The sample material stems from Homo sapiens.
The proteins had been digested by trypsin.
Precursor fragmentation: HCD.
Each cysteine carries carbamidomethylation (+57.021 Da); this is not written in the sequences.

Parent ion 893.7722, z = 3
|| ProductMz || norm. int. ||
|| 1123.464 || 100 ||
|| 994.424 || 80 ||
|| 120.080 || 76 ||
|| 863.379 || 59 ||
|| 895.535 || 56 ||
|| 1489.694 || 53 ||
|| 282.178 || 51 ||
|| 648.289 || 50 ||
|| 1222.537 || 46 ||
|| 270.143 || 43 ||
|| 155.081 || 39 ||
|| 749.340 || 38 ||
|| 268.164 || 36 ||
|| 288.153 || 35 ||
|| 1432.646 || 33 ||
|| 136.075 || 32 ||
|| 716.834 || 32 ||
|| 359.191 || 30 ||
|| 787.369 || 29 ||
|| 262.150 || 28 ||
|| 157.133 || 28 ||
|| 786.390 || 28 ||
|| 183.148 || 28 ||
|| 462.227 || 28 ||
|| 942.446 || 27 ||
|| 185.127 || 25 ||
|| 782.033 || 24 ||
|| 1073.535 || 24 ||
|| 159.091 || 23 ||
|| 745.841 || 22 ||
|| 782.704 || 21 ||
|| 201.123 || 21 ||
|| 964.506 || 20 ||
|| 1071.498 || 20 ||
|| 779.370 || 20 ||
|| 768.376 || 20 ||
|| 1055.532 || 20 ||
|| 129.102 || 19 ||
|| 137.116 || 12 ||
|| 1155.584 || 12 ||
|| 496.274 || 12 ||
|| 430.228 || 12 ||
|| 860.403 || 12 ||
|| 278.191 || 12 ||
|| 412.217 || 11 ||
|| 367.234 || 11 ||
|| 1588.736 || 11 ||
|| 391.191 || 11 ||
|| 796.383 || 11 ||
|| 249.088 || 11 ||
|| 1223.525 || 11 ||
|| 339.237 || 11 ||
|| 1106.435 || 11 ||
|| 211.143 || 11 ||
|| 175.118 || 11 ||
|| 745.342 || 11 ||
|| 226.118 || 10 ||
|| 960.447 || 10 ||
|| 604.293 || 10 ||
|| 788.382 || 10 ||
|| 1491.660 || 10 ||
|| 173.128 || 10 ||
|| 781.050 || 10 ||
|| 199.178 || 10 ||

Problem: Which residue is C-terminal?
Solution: The residue is arginine (R).

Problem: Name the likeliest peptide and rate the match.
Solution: {"SSLAASSSLSSIVGPLVEMNTGEAESR": 0.99}

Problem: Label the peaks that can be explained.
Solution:
- y10, 1123.46
- y9, 994.42
- y8, 863.38
- y14, 1489.69
- y6, 648.29
- y11, 1222.54
- b3-H2O, 270.14
- GP internal, 155.08
- y7, 749.34
- GPL internal, 268.16
- b3, 288.15
- y13, 1432.65
- y13++, 716.83
- b4, 359.19
- y2, 262.15
- LA-CO internal, 157.13
- b9-H2O, 786.39
- PL-CO internal, 183.15
- y4, 462.23
- LA internal, 185.13
- b12-H2O, 1073.54
- SL internal, 201.12
- b5, 430.23
- b5-H2O, 412.22
- IVGP internal, 367.23
- y15, 1588.74
- y3, 391.19
- y10-NH3, 1106.44
- PL internal, 211.14
- y1, 175.12
- y14++, 745.34
- b11-H2O, 960.45
- b7, 604.29
- SL-CO internal, 173.13

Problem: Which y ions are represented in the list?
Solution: y1, y2, y3, y4, y6, y7, y8, y9, y10, y11, y13, y14 and y15.

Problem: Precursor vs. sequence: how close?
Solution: Against the calculated m/z of 893.7762, the error is -4.5 ppm.